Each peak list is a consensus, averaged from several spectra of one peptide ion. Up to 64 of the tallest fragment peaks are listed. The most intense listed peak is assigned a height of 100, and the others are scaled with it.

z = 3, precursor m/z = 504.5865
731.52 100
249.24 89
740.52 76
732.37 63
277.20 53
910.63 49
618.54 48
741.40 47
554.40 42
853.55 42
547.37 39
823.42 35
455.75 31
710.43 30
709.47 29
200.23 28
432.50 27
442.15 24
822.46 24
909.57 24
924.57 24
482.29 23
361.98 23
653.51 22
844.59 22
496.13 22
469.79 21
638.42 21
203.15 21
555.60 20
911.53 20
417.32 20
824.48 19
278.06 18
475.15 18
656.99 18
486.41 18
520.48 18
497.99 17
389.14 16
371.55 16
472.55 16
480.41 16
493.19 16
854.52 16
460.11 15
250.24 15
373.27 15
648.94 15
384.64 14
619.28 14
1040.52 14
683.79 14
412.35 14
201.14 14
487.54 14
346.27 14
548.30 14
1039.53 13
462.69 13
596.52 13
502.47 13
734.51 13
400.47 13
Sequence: AQSDADALSVHLER
How sure: 0.99
Modifications: none
Calculated mass: 1510.7376 Da
Matched intensity: 23%
Backbone bonds with an ion: 8 of 13
Protein: Selenocysteine-specific elongation factor (selB, P14081)
Assigned peaks: 200.23 [b2] | 417.32 [y3] | 520.48 [y9++] | 554.40 [y4] | 555.60 [y4 isotope] | 653.51 [y5] | 656.99 [y12++] | 740.52 [y6] | 741.40 [y6 isotope] | 853.55 [y7] | 854.52 [y7 isotope] | 924.57 [y8]

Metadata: Material from Escherichia coli was analysed. Peptides were fragmented with HCD. Expect fragment mass errors of up to 0.5 m/z.